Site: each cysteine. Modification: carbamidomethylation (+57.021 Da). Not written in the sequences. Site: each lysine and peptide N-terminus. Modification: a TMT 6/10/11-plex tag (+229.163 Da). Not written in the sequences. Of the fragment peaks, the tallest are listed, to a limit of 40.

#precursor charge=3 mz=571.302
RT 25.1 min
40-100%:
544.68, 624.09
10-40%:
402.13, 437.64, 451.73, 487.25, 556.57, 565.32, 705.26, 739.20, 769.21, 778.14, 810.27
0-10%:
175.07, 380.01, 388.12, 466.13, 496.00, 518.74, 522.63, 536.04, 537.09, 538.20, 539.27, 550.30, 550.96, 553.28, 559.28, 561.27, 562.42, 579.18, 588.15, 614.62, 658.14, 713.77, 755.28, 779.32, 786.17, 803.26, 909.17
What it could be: {"RSTTQVADSAYQR": 0.99}
PTMs: only the fixed ones; Share of listed intensity explained: 74%; Protein match: Exocyst complex component 4 (Exoc4, O35382); Neutral mass: 1710.884 Da
Interpreted peaks: 175.07 (y_1), 402.13 (b_5 2+), 451.73 (b_6 2+), 466.13 (y_3), 487.25 (b_7 2+), 536.04 (b_8-H2O 2+ or b_8-NH3 2+), 544.68 (b_8 2+), 565.32 (precursor-H2O 3+), 579.18 (b_9-H2O 2+), 588.15 (b_9 2+), 624.09 (y_5), 658.14 (b_4-NH3), 705.26 (b_11 2+), 739.20 (y_6), 769.21 (b_12 2+), 803.26 (b_5), 810.27 (y_7), 909.17 (y_8)

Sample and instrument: Sample from Mus musculus. Proteolysis: trypsin. For these spectra the fragmentation method was CID. Fragment tolerance: 0.5 m/z.